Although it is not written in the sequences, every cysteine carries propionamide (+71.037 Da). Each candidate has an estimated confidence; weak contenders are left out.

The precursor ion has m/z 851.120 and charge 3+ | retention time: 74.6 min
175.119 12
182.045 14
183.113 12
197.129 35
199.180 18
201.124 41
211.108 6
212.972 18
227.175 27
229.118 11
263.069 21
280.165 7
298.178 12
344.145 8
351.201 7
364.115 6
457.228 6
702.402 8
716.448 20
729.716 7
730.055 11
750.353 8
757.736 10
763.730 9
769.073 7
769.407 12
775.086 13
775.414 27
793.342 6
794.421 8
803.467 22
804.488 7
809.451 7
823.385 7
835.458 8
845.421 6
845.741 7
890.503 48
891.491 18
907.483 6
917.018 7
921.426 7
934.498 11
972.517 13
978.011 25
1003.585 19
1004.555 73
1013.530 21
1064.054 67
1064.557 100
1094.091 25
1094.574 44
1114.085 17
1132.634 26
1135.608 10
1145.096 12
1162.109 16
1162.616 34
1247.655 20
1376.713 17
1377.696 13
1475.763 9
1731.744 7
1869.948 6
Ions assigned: 175.12 y(1)+; 201.12 a(2)+; 211.11 b(2)-H2O+; 229.12 b(2)+; 298.18 a(3)+; 702.40 y(12)++; 794.42 y(6)+; 809.45 y(14)++; 907.48 y(7)+; 934.50 y(16)++; 978.01 y(17)++; 1004.56 y(8)+; 1013.53 y(18)++; 1064.05 y(19)++; 1064.56 y(19)++ M+1; 1132.63 y(9)+; 1162.11 y(21)++; 1162.62 y(21)++ M+1
Rank 1: EVPVTASSYVDSALKPLYQLQSR (very high, 99%)
Chemical formula: C114H183N29O37
Explained intensity: 42%
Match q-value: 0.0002
Taxon: Bos taurus
Measured neutral mass: 2550.338 Da
Residues the ladder does not order: E1-V2, P3-V4, S8-Y9, V10-D11, S12-L14, Y18-S22
Further peaks fit a co-eluting peptide: ILVEDELSSPVVVFR [z=2] - 227.18 b(2)+; 716.45 y(6)+; 890.50 y(8)+; 1003.59 y(9)+; 1247.66 y(11)+; 1475.76 y(13)+

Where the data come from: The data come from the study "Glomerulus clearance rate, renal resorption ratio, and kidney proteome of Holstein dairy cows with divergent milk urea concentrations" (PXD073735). Sample from Bos taurus. Conditions of this sample: strain: German Holstein; material: kidney cortex and medulla; medium: total mixed ration, 15% crude protein. Proteins were digested with trypsin. Data acquired on Q Exactive HF.